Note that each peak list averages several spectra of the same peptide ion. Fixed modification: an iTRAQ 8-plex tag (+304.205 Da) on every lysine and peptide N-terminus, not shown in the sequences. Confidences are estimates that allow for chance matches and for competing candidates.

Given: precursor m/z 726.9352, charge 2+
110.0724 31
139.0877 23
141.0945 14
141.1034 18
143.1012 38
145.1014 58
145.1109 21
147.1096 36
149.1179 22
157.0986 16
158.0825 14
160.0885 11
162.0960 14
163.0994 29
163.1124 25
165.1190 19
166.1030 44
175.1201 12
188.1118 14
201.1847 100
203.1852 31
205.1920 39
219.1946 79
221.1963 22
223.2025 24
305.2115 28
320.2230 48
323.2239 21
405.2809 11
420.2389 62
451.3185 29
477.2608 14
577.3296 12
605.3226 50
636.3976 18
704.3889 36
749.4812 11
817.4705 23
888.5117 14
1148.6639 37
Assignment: DGQVLANK, probability 99%
Modifications: only the fixed ones | Chemical formula: C49[13C]14H109N17[15N]2O19 | Explained intensity: 26% | Backbone bonds with an ion: 7 of 7 | Source protein: Multidrug export protein EmrA (emrA, P27303) | Location: 351-358
Annotation: 420.2389 b1 | 605.3226 b3 | 704.3889 b4 | 451.3185 y1 | 305.2115 whole tag | 817.4705 b5 | 636.3976 y3 | 477.2608 b2 | 888.5117 b6 | 577.3296 a3 | 749.4812 y4

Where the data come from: Derived from Escherichia coli. Fragmentation was done with HCD.